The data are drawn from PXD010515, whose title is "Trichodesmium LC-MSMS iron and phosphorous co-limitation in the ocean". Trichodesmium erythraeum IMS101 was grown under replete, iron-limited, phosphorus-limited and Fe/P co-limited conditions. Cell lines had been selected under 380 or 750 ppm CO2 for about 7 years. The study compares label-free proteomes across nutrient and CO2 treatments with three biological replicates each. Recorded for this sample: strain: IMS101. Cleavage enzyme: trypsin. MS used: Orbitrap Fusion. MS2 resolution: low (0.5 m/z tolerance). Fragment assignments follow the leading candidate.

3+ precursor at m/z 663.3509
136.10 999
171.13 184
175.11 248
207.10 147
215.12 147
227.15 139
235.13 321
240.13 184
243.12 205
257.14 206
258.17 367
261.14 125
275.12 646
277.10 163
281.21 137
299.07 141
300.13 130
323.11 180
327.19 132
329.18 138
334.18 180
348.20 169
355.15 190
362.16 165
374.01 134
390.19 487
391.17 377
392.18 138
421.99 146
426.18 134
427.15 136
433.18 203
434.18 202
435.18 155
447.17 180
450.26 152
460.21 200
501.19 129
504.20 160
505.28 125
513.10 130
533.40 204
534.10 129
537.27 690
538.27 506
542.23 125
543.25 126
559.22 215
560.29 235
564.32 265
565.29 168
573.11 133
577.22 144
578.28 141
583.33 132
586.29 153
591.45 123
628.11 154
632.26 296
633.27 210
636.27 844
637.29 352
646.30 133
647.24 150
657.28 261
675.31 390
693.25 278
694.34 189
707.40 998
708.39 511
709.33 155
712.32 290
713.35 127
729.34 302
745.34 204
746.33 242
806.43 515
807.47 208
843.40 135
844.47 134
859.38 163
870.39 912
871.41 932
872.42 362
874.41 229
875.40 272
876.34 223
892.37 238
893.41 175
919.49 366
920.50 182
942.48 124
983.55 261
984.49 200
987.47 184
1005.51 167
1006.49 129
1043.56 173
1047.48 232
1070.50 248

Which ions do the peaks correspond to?
275.12 [y2], 390.19 [y3], 537.27 [y4], 636.27 [y5], 707.40 [y6], 870.39 [y7], 983.55 [y8], 243.12 [b2], 559.22 [b5], 729.34 [b7], 892.37 [b8], 1005.51 [b9], 257.14 [y2-H2O], 542.23 [b5-NH3], 712.32 [b7-NH3], 874.41 [b8-H2O], 987.47 [b9-H2O], 215.12 [a2], 136.10 [imm(Y)], 637.29 [y5 isotope], 708.39 [y6 isotope], 713.35 [b7-NH3 isotope], 893.41 [b8 isotope], 984.49 [y8 isotope], 1006.49 [b9 isotope]

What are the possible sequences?
LETQSLGYLLYAVFDQK
Est. probability: 99%

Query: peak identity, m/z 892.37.
m/z 892.37 represents b8, namely the first 8 residues (LETQSLGY), charge 1+.

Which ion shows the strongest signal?
The ion imm(Y) gives the peak at m/z 136.10; it corresponds to the immonium ion of tyrosine.

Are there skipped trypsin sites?
None were missed.